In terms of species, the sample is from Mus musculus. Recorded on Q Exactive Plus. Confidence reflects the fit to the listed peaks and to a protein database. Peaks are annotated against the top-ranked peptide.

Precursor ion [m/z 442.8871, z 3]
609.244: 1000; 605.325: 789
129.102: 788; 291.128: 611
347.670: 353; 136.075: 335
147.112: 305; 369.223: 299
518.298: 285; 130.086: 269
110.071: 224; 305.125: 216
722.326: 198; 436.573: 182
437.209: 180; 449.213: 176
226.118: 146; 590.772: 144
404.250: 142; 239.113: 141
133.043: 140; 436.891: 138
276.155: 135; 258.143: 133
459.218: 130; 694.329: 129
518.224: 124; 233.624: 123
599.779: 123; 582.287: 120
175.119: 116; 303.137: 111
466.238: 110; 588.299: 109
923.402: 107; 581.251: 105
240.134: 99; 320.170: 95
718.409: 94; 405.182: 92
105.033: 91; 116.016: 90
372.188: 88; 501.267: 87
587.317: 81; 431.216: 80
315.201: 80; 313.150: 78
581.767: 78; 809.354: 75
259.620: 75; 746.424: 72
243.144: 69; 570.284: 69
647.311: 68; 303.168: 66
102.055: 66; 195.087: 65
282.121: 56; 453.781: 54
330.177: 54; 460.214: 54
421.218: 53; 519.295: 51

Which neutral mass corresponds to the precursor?
1325.639 Da, found by subtracting 1.00728 from the m/z and multiplying the difference by 3.

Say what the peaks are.
147.112 y1; 276.155 y2; 404.250 y3; 518.298 y4; 605.325 y5; 303.168 y5²⁺; 718.409 y6; 582.287 y9²⁺; 320.170 b2; 449.213 b3; 609.244 b4; 305.125 b4²⁺; 722.326 b5; 809.354 b6; 405.182 b6²⁺; 923.402 b7; 590.772 b9²⁺; 129.102 y1-H2O; 130.086 y1-NH3; 258.143 y2-H2O; 501.267 y4-NH3; 587.317 y5-H2O; 588.299 y5-NH3; 581.767 b9-H2O²⁺; 421.218 a3; 581.251 a4; 694.329 a5; 437.209 parent-NH3³⁺; 243.144 internal-NK; 330.177 internal-SNK; 372.188 internal-NKE; 459.218 internal-SNKE; 102.055 E immonium; 133.043 C(cam) immonium; 136.075 Y immonium; 460.214 internal-SNKE iso1; 519.295 y4 iso1

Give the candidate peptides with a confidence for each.
- YREC(cam)LSNKEK (confidence 99%)

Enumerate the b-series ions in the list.
b2, b3, b4, b5, b6, b7 and b9.

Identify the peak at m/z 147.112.
That peak, m/z 147.112, is y1: the last residue (K), charge 1+.

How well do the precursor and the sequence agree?
The deviation from the calculated m/z of 442.8872 is -0.2 ppm.

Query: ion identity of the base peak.
What appears at m/z 609.244 is b4, namely the first 4 residues (YREC), charge 1+.